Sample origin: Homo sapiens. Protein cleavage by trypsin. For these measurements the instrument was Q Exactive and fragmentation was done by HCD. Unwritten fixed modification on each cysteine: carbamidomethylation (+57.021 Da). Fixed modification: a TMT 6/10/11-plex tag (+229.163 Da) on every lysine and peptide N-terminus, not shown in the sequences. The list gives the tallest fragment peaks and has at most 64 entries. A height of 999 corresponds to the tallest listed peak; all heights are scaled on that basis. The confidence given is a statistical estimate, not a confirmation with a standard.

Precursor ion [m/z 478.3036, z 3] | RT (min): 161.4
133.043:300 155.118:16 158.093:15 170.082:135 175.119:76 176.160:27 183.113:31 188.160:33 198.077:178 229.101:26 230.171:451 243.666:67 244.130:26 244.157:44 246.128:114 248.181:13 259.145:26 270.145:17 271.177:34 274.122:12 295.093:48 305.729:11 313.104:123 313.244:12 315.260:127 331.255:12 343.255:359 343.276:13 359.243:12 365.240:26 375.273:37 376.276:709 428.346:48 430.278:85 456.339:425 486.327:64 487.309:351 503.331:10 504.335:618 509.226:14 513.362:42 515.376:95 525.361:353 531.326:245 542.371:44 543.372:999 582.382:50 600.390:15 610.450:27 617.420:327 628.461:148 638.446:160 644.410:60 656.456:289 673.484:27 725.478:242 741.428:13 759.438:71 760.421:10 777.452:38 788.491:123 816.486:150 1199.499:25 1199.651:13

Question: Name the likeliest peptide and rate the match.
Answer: LLSLCLQK (confidence 99%)

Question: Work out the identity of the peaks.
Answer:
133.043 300 imm C(cam)
155.118 16 ?
158.093 15 ?
170.082 135 ?
175.119 76 ?
176.160 27 ?
183.113 31 ?
188.160 33 ?
198.077 178 ?
229.101 26 ?
230.171 451 cleaved tag
243.666 67 ?
244.130 26 ?
244.157 44 y2-NH3++
246.128 114 int(LC-CO)
248.181 13 ?
259.145 26 ?
270.145 17 ?
271.177 34 ?
274.122 12 int(LC)
295.093 48 ?
305.729 11 ?
313.104 123 ?
313.244 12 ?
315.260 127 a1
331.255 12 ?
343.255 359 b1
343.276 13 ?
359.243 12 ?
365.240 26 ?
375.273 37 ?
376.276 709 y1
428.346 48 a2
430.278 85 ?
456.339 425 b2
486.327 64 y2-H2O
487.309 351 y2-NH3
503.331 10 ?
504.335 618 y2
509.226 14 ?
513.362 42 ?
515.376 95 a3
525.361 353 b3-H2O
531.326 245 ?
542.371 44 ?
543.372 999 b3
582.382 50 ?
600.390 15 y3-NH3
610.450 27 ?
617.420 327 y3
628.461 148 a4
638.446 160 b4-H2O
644.410 60 ?
656.456 289 b4
673.484 27 ?
725.478 242 ?
741.428 13 ?
759.438 71 y4-H2O
760.421 10 y4-NH3
777.452 38 y4
788.491 123 a5
816.486 150 b5
1199.499 25 ?
1199.651 13 ?

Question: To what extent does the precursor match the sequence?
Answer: The calculated m/z equals 478.3036; accordingly, the error equals 0.0 ppm.

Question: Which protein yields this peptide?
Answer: STE20/SPS1-related proline-alanine-rich protein kinase (STK39, Q9UEW8), residues 313 to 320.